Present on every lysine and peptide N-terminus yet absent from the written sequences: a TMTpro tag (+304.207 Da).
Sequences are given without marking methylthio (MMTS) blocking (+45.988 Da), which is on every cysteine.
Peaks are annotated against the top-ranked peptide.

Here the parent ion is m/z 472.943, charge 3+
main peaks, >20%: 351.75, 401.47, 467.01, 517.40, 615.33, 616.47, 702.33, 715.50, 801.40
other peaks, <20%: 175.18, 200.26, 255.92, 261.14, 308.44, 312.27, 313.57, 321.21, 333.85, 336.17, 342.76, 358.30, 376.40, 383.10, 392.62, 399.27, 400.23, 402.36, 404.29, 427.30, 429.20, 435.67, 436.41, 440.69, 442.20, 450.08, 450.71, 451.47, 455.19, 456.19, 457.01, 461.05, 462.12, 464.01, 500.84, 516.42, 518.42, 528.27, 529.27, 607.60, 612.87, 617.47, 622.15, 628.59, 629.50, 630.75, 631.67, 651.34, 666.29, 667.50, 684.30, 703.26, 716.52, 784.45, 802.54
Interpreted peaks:
m/z 175.18: y1+
m/z 312.27: y2+
m/z 399.27: y3+
m/z 528.27: y4+
m/z 615.33: y5+
m/z 308.44: y5++
m/z 702.33: y6+
m/z 351.75: y6++
m/z 801.40: y7+
m/z 401.47: y7++
m/z 450.71: y8++
m/z 404.29: b1+
m/z 517.40: b2+
m/z 616.47: b3+
m/z 715.50: b4+
m/z 358.30: b4++
m/z 376.40: a1+
m/z 467.01: prec-H2O+++
m/z 400.23: y3+ iso1
m/z 518.42: b2+ iso1
m/z 529.27: y4+ iso1
m/z 617.47: b3+ iso1
m/z 703.26: y6+ iso1
m/z 716.52: b4+ iso1
Sequences that fit:
1. VIVVSSESHR [0.99]
Molecular formula: C55[13C]7H106N16[15N]2O19
Calculated monoisotopic mass: 1415.8057 Da
Matched intensity: 72%
Protein: WW domain-containing oxidoreductase (WWOX, Q9NZC7)
Species: Homo sapiens
Measured neutral mass: 1415.807 Da

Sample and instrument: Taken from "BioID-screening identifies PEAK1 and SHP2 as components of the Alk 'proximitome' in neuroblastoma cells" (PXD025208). The sample material stems from Homo sapiens. Experimental condition: strain: neuroblastoma cell line expressing inducible ALK-BirA*; material: cells; extract: streptavidin pull-down of biotinylated proteins. Peptides were produced with trypsin as the protease. The instrument in this experiment was Orbitrap Fusion Lumos; ions were fragmented by CID. Fragment m/z values are accurate only to about 0.5.